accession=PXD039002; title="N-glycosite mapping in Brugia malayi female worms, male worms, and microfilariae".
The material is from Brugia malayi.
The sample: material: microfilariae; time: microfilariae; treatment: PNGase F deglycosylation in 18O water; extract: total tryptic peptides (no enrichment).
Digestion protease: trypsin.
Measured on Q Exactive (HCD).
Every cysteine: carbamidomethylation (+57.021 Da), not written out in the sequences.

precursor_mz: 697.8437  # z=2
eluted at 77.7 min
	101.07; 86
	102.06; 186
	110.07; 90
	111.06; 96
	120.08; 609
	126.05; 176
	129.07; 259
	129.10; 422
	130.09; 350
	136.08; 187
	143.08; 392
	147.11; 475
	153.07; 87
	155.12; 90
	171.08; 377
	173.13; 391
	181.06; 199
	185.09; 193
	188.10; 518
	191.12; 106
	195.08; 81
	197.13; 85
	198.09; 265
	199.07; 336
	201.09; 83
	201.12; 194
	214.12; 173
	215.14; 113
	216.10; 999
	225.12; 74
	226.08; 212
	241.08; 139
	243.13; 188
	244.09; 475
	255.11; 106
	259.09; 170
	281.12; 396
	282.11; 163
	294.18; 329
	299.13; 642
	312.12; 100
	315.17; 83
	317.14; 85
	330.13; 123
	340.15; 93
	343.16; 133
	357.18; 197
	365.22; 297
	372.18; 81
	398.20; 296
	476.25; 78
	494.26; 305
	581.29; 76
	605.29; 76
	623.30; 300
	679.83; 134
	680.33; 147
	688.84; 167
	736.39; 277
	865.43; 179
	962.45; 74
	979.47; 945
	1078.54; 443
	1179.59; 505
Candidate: NTTVNEIEEAFK
Reliability: near certain, 99%
Elemental formula: C60H95N15O23
Calculated monoisotopic mass: 1393.6725 Da
Precursor mass error: +0.2 ppm
Share of listed intensity explained: 77%
Bond coverage: 10 of 11
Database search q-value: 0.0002
Protein: V-type proton ATPase subunit F (bma-vha-9, A0A1I9G267)
Residues: 45-56
Protein's organism: Brugia malayi
Neutral mass: 1393.673 Da
Fragment annotation: 147.11 = y1, 294.18 = y2, 365.22 = y3, 494.26 = y4, 623.30 = y5, 736.39 = y6, 865.43 = y7, 979.47 = y8, 1078.54 = y9, 1179.59 = y10, 216.10 = b2, 317.14 = b3, 129.10 = y1-H2O, 130.09 = y1-NH3, 476.25 = y4-H2O, 605.29 = y5-H2O, 962.45 = y8-NH3, 581.29 = y10-H2O^2, 198.09 = b2-H2O, 199.07 = b2-NH3, 299.13 = b3-H2O, 398.20 = b4-H2O, 188.10 = a2, 688.84 = prec-H2O^2, 173.13 = internal TV-CO, 201.09 = internal EA, 201.12 = internal TV, 214.12 = internal VN, 215.14 = internal EI-CO, 225.12 = internal EI-H2O, 226.08 = internal NE-H2O, 241.08 = internal EE-H2O, 243.13 = internal EI, 244.09 = internal NE, 259.09 = internal EE, 312.12 = internal EEA-H2O, 315.17 = internal TVN, 330.13 = internal EEA, 343.16 = internal VNE, 357.18 = internal NEI, 372.18 = internal EIE, 102.06 = imm E, 120.08 = imm F